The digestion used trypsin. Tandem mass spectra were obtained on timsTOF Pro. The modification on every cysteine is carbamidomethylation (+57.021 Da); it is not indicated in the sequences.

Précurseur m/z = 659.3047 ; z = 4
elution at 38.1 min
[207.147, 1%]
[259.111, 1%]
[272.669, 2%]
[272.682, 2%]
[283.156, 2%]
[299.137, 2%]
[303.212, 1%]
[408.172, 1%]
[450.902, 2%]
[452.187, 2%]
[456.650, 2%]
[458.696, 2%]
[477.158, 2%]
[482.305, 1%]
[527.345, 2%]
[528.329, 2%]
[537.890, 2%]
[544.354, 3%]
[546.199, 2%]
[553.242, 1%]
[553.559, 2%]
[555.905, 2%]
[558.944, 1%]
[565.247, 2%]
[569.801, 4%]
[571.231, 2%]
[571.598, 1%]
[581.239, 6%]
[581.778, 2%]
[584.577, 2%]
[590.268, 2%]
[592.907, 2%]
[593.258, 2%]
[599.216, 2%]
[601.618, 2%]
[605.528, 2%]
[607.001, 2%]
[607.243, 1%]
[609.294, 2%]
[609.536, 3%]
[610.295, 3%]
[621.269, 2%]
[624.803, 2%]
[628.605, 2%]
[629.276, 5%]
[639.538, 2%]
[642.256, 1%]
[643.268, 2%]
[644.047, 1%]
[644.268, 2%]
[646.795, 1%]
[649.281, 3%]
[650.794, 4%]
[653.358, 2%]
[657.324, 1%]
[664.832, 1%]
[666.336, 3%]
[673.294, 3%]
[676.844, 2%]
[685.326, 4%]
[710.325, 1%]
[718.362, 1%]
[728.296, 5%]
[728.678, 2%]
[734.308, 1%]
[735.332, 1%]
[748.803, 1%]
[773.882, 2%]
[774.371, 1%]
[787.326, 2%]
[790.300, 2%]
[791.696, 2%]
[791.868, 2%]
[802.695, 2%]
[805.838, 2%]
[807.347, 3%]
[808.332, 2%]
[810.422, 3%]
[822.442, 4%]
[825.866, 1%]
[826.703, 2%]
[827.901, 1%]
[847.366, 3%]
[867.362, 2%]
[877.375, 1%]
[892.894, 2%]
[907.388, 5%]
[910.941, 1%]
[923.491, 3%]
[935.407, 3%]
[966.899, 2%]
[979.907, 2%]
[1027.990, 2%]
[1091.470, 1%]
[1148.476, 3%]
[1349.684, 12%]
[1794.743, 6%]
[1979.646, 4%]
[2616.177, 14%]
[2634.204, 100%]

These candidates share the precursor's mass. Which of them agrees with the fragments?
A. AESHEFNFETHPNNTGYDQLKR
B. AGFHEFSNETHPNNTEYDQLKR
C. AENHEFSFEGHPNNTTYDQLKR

C fits best. Looking at matched b and y ions, we get 5 for A, 5 for B and 17 for C.

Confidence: confident
Fragment ions:
- 272.682: y_4++
- 303.212: y_2
- 408.172: b_7++
- 452.187: b_4
- 544.354: y_4
- 569.801: y_9++
- 571.231: b_15+++
- 581.239: b_5
- 643.268: b_11++
- 666.336: y_11-H2O++
- 685.326: y_17+++
- 728.296: b_6
- 748.803: b_13++
- 805.838: b_14++
- 822.442: y_6
- 827.901: y_14-H2O++
- 847.366: b_15-H2O++
- 923.491: y_7
- 979.907: b_17-NH3++
- 1148.476: b_10
- 1349.684: y_11
- 1794.743: b_16-H2O